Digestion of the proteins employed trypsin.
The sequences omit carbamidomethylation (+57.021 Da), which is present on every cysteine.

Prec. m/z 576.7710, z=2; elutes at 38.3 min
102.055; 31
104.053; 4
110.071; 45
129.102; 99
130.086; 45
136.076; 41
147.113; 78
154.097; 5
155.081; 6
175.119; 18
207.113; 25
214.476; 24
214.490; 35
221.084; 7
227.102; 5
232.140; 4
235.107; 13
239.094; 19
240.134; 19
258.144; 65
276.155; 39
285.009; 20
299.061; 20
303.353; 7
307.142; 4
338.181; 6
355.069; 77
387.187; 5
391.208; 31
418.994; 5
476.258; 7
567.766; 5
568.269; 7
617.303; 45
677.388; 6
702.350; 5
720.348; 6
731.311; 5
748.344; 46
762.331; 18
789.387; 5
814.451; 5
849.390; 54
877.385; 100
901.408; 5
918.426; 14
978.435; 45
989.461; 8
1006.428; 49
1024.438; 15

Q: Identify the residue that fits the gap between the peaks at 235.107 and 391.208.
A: With a residue mass of 156.101, arginine (R) matches the gap of 156.101.

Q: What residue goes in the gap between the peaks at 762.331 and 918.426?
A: For a gap of 156.095, the match is arginine (R), with residue mass 156.101.

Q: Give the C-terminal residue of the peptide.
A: Lysine, symbol K.

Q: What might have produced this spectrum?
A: YARPEMEEK
Match confidence: 99%
Other possibilities: none

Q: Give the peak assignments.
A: 147.113 = y1 | 276.155 = y2 | 762.331 = y6 | 918.426 = y7 | 989.461 = y8 | 235.107 = b2 | 391.208 = b3 | 617.303 = b5 | 748.344 = b6 | 877.385 = b7 | 1006.428 = b8 | 129.102 = y1-H2O | 130.086 = y1-NH3 | 258.144 = y2-H2O | 387.187 = y3-H2O | 901.408 = y7-NH3 | 731.311 = b6-NH3 | 207.113 = a2 | 720.348 = a6 | 849.390 = a7 | 978.435 = a8 | 567.766 = parent-H2O²⁺ | 227.102 = int(PE) | 102.055 = E immonium | 104.053 = M immonium | 136.076 = Y immonium | 568.269 = parent-H2O²⁺+i

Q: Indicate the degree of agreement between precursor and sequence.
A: Calculated m/z 576.7713 implies an error of -0.6 ppm.

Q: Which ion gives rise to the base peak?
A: For m/z 877.385, the assignment is b7: the first 7 residues (YARPEME), charge 1+.

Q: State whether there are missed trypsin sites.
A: Zero missed sites.

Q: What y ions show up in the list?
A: y1, y2, y6, y7 and y8.